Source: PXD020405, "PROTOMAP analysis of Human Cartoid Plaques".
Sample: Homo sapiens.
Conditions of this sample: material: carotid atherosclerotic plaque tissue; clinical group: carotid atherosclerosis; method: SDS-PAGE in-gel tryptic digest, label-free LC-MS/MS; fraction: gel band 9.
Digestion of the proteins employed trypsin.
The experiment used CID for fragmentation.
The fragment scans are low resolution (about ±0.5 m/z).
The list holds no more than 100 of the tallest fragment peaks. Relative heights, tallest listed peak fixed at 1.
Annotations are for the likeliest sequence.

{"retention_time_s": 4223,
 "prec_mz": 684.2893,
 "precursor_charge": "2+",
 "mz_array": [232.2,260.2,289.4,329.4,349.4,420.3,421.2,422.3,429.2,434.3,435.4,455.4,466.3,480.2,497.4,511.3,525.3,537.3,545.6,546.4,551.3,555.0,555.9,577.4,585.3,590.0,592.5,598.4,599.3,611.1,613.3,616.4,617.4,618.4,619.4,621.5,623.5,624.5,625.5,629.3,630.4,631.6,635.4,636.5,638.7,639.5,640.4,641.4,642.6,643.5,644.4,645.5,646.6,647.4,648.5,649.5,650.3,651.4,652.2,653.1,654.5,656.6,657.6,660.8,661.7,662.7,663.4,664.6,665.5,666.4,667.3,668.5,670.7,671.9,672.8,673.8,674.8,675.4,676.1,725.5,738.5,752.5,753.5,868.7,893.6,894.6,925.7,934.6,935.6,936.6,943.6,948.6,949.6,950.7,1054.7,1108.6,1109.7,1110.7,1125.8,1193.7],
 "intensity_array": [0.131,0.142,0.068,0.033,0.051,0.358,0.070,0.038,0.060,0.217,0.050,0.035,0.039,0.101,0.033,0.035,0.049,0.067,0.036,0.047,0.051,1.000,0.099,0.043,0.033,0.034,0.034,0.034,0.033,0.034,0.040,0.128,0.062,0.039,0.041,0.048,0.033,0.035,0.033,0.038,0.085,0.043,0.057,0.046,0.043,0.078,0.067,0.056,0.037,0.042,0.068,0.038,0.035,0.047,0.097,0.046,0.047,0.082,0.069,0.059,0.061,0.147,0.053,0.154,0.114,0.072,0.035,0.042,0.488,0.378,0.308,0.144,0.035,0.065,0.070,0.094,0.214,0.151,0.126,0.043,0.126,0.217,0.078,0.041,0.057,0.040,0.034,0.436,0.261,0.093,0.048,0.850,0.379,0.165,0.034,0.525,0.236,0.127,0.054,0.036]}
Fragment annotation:
349.4 y2 +C(pam)R
480.2 y3 +M
551.3 y4 +A
665.5 y5 +N
752.5 y6 +S
948.6 y8 +PV
1108.6 y9 +C(cam)
555.0 y9²⁺
260.2 b2 +C(cam)V
420.3 b3 +C(cam)
616.4 b5 +PV
1193.7 b10
647.4 y5-H2O
648.5 y5-NH3
598.4 b5-H2O
232.2 a2
421.2 b3+i
617.4 b5+i
649.5 y5-NH3+i
753.5 y6+i
949.6 y8+i
1109.7 y9+i
Candidates, best first:
* C(cam)VC(cam)PVSNAMC(pam)R, probability 85%
Mods: carbamidomethylation on C1, carbamidomethylation on C3 and propionamide on C10
Molecular formula: C52H90N18O17S4
Calculated mass: 1366.5614 Da
Matched intensity: 45%
Source protein: EGF-containing fibulin-like extracellular matrix protein 1 (EFEMP1, Q12805)
Protein positions: 377-387
Neutral mass: 1366.564 Da